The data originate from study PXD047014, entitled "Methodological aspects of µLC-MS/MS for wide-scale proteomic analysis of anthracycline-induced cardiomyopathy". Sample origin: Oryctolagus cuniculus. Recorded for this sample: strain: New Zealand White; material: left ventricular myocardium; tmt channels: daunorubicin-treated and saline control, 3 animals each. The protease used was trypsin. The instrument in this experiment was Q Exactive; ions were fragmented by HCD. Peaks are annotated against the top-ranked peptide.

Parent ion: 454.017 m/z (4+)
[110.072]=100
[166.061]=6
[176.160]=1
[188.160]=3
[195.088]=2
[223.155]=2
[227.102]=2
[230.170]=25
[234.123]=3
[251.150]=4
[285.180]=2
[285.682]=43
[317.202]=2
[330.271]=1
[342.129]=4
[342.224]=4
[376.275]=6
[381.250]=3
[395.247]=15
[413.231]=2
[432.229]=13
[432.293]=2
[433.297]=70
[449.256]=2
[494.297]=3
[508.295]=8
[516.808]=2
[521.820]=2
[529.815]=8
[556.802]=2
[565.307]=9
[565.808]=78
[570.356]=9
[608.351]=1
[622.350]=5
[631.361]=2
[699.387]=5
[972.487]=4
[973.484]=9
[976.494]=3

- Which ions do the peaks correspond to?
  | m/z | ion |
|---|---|
| 110.072 | imm(H) |
| 195.088 | internal HG |
| 223.155 | internal IH-CO |
| 227.102 | internal PE |
| 230.170 | tag ion |
| 251.150 | internal IH |
| 285.682 | y(3)(2+) |
| 317.202 | b(1) |
| 342.129 | internal PED |
| 342.224 | y(4)(2+) |
| 376.275 | y(1) |
| 395.247 | b(3)(2+) |
| 432.229 | b(2) |
| 433.297 | y(2) |
| 508.295 | b(5)(2+) |
| 556.802 | b(6)-H2O(2+) |
| 565.808 | b(6)(2+) |
| 570.356 | y(3) |
| 622.350 | b(7)(2+) |
| 699.387 | internal DK[TMT6plex]PE |

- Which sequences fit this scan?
  1) [TMT6plex]-SDK[TMT6plex]PEDIHGK[TMT6plex] [0.99]

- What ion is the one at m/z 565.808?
  Assignment for m/z 565.808: b(6)(2+), i.e. the first 6 residues (SDKPED), charge 2+.

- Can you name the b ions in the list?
  b1, b2, b3, b5, b6 and b7.

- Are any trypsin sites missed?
  Zero missed sites.